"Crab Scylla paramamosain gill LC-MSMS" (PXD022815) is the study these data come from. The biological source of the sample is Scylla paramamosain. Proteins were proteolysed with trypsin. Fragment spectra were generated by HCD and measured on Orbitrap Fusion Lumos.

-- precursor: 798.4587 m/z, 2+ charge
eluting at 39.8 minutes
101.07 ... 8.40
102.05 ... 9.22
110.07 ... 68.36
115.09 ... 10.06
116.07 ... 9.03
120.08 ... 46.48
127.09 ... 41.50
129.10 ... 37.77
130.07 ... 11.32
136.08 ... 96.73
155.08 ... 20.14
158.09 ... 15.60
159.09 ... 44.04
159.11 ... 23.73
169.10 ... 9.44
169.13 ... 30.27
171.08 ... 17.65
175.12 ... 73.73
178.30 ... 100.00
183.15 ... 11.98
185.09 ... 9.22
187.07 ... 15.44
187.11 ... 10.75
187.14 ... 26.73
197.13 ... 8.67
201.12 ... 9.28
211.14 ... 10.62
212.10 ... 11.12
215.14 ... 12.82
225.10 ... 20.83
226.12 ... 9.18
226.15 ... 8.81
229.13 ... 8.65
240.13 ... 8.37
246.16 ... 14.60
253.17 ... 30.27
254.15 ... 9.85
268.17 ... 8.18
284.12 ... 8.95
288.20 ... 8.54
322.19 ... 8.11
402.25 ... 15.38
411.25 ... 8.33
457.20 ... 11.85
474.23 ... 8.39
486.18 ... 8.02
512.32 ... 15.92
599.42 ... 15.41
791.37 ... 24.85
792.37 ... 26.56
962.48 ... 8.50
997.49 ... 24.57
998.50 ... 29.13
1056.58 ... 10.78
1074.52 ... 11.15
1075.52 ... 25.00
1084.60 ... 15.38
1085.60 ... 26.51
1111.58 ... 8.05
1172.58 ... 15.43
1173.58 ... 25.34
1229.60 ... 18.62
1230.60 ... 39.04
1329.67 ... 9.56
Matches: {"LRLEPGESDLVVLR": "probable, 90%"}
Modified residues: none
Share of listed intensity explained: 18%
Bonds covered: 4 of 13
Source protein: Saccharopine dehydrogenase (NAD(+), L-glutamate-forming) (O3P69_019927, A0AAW0SM31)
Protein positions: 959-972
Neutral mass: 1594.903 Da
Order not fixed by the main ion series: L1-E4, P5-D9, L10-V12
Annotated peaks: Imm-E = 102.05 | y1-NH3 = 158.09 | y1 = 175.12 | b2-NH3 = 253.17 | y2 = 288.20 | b4 = 512.32 | y5 = 599.42 | b9 = 997.49 | b9 isotope = 998.50 | y10 = 1084.60